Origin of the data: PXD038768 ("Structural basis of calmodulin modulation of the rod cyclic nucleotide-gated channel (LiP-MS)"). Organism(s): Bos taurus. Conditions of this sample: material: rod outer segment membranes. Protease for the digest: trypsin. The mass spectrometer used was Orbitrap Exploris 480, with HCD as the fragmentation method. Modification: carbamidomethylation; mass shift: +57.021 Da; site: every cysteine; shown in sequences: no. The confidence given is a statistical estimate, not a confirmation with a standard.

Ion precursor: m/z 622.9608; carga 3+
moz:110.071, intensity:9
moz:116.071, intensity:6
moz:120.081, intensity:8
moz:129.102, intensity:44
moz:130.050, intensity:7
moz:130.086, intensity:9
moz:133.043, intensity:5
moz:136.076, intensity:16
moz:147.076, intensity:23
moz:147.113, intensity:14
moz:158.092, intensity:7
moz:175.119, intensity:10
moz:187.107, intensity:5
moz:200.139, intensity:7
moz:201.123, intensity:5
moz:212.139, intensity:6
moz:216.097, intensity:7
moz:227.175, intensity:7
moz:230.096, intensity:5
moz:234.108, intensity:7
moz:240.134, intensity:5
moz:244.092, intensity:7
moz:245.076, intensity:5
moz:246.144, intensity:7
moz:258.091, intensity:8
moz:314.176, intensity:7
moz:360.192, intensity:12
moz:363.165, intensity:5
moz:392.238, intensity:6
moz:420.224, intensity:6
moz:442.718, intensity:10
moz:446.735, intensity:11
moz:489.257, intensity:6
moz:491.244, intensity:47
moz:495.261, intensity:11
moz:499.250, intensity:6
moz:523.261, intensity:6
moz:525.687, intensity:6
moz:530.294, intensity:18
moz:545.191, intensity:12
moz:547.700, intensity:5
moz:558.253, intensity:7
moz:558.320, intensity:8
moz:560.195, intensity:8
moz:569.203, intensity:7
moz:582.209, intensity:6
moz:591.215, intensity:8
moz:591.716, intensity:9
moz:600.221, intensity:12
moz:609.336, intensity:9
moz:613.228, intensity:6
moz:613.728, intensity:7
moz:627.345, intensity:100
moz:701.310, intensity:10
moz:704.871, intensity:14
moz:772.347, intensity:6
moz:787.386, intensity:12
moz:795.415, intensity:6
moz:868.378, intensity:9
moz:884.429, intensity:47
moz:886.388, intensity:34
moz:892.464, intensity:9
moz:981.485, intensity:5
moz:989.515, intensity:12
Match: NAKDEVDGGPPCPPGGTAK [0.99]
Modified residues: only the fixed ones
Formula: C77H123N23O29S
Mass error: +1.5 ppm
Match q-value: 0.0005
Species: Bos taurus
Measured neutral mass: 1865.861 Da
Peptide ends: one end was not made by the enzyme
Order not fixed by the main ion series: N1-E5, V6-D7, P11-C12, P14-A18
Explained peaks:
moz:110.071, intensity:9, assignment:?
moz:116.071, intensity:6, assignment:?
moz:120.081, intensity:8, assignment:?
moz:129.102, intensity:44, assignment:y1-H2O
moz:130.050, intensity:7, assignment:?
moz:130.086, intensity:9, assignment:y1-NH3
moz:133.043, intensity:5, assignment:C(cam) immonium
moz:136.076, intensity:16, assignment:?
moz:147.076, intensity:23, assignment:?
moz:147.113, intensity:14, assignment:y1
moz:158.092, intensity:7, assignment:a2
moz:175.119, intensity:10, assignment:?
moz:187.107, intensity:5, assignment:?
moz:200.139, intensity:7, assignment:y2-H2O
moz:201.123, intensity:5, assignment:y2-NH3
moz:212.139, intensity:6, assignment:?
moz:216.097, intensity:7, assignment:int. GGT
moz:227.175, intensity:7, assignment:?
moz:230.096, intensity:5, assignment:int. PC-CO
moz:234.108, intensity:7, assignment:?
moz:240.134, intensity:5, assignment:?
moz:244.092, intensity:7, assignment:?
moz:245.076, intensity:5, assignment:int. DE
moz:246.144, intensity:7, assignment:?
moz:258.091, intensity:8, assignment:int. PC
moz:314.176, intensity:7, assignment:?
moz:360.192, intensity:12, assignment:?
moz:363.165, intensity:5, assignment:?
moz:392.238, intensity:6, assignment:?
moz:420.224, intensity:6, assignment:?
moz:442.718, intensity:10, assignment:y9++
moz:446.735, intensity:11, assignment:?
moz:489.257, intensity:6, assignment:?
moz:491.244, intensity:47, assignment:y10++
moz:495.261, intensity:11, assignment:?
moz:499.250, intensity:6, assignment:?
moz:523.261, intensity:6, assignment:?
moz:525.687, intensity:6, assignment:?
moz:530.294, intensity:18, assignment:y6
moz:545.191, intensity:12, assignment:?
moz:547.700, intensity:5, assignment:?
moz:558.253, intensity:7, assignment:b5
moz:558.320, intensity:8, assignment:?
moz:560.195, intensity:8, assignment:?
moz:569.203, intensity:7, assignment:?
moz:582.209, intensity:6, assignment:?
moz:591.215, intensity:8, assignment:?
moz:591.716, intensity:9, assignment:?
moz:600.221, intensity:12, assignment:?
moz:609.336, intensity:9, assignment:y7-H2O
moz:613.228, intensity:6, assignment:?
moz:613.728, intensity:7, assignment:?
moz:627.345, intensity:100, assignment:y7
moz:701.310, intensity:10, assignment:?
moz:704.871, intensity:14, assignment:?
moz:772.347, intensity:6, assignment:b7
moz:787.386, intensity:12, assignment:?
moz:795.415, intensity:6, assignment:?
moz:868.378, intensity:9, assignment:b9-H2O
moz:884.429, intensity:47, assignment:y9
moz:886.388, intensity:34, assignment:b9
moz:892.464, intensity:9, assignment:?
moz:981.485, intensity:5, assignment:y10
moz:989.515, intensity:12, assignment:?